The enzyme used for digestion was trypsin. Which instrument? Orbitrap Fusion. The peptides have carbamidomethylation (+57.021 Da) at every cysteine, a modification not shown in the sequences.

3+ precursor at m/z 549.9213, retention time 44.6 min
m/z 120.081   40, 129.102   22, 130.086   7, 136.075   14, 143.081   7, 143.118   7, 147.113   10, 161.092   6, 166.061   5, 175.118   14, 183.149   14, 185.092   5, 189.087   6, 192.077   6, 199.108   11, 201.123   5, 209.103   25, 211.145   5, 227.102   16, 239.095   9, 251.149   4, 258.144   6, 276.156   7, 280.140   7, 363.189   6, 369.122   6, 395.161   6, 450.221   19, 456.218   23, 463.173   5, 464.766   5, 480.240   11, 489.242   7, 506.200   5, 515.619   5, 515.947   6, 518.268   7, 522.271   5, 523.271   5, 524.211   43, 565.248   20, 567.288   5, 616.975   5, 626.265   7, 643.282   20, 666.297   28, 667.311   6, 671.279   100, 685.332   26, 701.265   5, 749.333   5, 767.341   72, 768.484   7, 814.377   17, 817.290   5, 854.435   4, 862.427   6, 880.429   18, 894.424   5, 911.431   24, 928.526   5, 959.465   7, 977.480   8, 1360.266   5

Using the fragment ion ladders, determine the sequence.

The precursor has m/z 549.9213 and charge 3+, which gives a neutral mass of 1646.742 Da.

y ions, from the C-terminus, starting at water plus a proton (19.018):
y1 147.113: +128.095 = K
y2 276.156: +129.043 = E
y3 363.189: +87.033 = S
y4 450.221: +87.032 = S
y5 565.248: +115.027 = D
y6 666.297: +101.049 = T
y7 767.341: +101.044 = T
y8 880.429: +113.088 = L/I
y9 977.480: +97.051 = P
Taking the last y ion from MH+ leaves 670.27 = a gap, left open

We read the b series from the N-terminus, starting from a proton (1.007):
b2 209.103: +208.096 = a gap that could be A + H
b3 280.140: +71.037 = A
b4 395.161: +115.021 = D
b5 524.211: +129.050 = E
b6 671.279: +147.068 = F

Together the steps give <gap 208.096>ADEFPLTTDSSEK, with each open stretch written as its mass. Any L could be I.

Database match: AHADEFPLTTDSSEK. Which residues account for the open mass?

The gap of 208.096 is AH, calculated 208.096.
Peptide mass: 1646.742 Da (calculated).

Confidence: very high, 99%
Marked peaks: {"147.113": "y1 +K", "276.156": "y2 +E", "363.189": "y3 +S", "450.221": "y4 +S", "565.248": "y5 +D", "666.297": "y6 +T", "767.341": "y7 +T", "880.429": "y8 +L", "977.480": "y9 +P", "489.242": "y9 2+", "209.103": "b2 +AH", "280.140": "b3 +A", "395.161": "b4 +D", "524.211": "b5 +E", "671.279": "b6 +F", "643.282": "b12 2+", "129.102": "y1-H2O", "130.086": "y1-NH3", "258.144": "y2-H2O", "749.333": "y7-H2O", "862.427": "y8-H2O", "959.465": "y9-H2O", "480.240": "y9-H2O 2+", "506.200": "b5-H2O", "183.149": "internal PL-CO", "211.145": "internal PL", "120.081": "imm F"}